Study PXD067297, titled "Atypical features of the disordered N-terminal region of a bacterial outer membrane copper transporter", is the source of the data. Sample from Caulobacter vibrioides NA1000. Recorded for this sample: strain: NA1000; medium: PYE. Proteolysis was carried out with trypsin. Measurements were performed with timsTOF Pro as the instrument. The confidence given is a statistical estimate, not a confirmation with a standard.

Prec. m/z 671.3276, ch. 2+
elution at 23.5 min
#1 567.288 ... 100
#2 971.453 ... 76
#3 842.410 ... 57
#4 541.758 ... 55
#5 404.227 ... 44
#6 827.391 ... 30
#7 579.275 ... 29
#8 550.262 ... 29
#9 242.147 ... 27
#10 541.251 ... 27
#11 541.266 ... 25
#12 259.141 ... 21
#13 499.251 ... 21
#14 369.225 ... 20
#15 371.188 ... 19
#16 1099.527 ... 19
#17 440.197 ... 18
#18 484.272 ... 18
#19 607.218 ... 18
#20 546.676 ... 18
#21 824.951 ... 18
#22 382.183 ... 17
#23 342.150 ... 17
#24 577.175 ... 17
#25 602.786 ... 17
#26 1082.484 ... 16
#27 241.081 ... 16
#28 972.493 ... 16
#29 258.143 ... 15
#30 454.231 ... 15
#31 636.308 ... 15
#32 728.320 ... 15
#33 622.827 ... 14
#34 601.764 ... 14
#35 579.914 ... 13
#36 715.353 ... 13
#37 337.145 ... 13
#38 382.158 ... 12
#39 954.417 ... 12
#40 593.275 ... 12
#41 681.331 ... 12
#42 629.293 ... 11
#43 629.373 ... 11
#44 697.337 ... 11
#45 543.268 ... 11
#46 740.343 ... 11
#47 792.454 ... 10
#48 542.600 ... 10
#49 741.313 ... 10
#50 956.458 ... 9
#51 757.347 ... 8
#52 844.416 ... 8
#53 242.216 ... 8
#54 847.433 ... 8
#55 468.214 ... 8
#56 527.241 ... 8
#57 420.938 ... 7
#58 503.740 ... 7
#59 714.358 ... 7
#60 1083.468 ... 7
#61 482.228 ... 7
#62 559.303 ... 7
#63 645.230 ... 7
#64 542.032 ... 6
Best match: ELQEQFYQTR
Confidence in the match: 99%
Mods: none
Monoisotopic mass: 1340.6361 Da
Error: +3.4 ppm
Bond coverage: 6 of 9
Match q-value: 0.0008
From protein: Cation/multidrug efflux pump acrB4 (acrB4, A0A0H3C9A9)
Precursor neutral mass: 1340.641 Da
Order not fixed by the main ion series: E1-L2, Q8-R10
Labelled peaks: 259.141 [y2-NH3], 371.188 [b3], 404.227 [y3], 482.228 [b4-H2O], 499.251 [int(LQEQ)], 541.251 [y8-H2O²⁺], 541.758 [y8-NH3²⁺], 550.262 [y8²⁺], 567.288 [y4], 697.337 [y5-NH3], 714.358 [y5], 757.347 [b6-H2O], 842.410 [y6], 954.417 [y7-NH3], 971.453 [y7], 1082.484 [y8-NH3], 1099.527 [y8]